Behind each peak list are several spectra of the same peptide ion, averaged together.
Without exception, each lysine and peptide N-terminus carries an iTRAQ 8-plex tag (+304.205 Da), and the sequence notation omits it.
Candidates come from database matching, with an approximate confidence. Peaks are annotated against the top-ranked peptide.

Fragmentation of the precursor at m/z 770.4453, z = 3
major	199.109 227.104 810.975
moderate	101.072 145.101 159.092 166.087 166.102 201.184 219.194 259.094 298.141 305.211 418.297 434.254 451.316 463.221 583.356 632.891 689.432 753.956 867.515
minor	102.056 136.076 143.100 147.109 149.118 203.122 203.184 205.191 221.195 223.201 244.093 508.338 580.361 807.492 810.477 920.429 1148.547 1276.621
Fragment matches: 166.09 [y1 +F]; 463.22 [y4 +PEA]; 418.30 [b1 +L]; 583.36 [b5++]; 632.89 [b6++ +V]; 689.43 [b7++ +L]; 753.96 [b8++ +E]; 810.98 [b9++ +N]; 867.52 [b10++ +L]; 298.14 [internal PEA]; 102.06 [immonium E]; 305.21 [intact tag]
Peptide: LEKGEVLENLIPEAF (firm, 99%)
Intensity explained: 40% | Bond coverage: 9 of 14 | Source protein: Protein translocase subunit SecA (secA, P10408)

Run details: The sample under study is from Escherichia coli. Peptide fragmentation: HCD.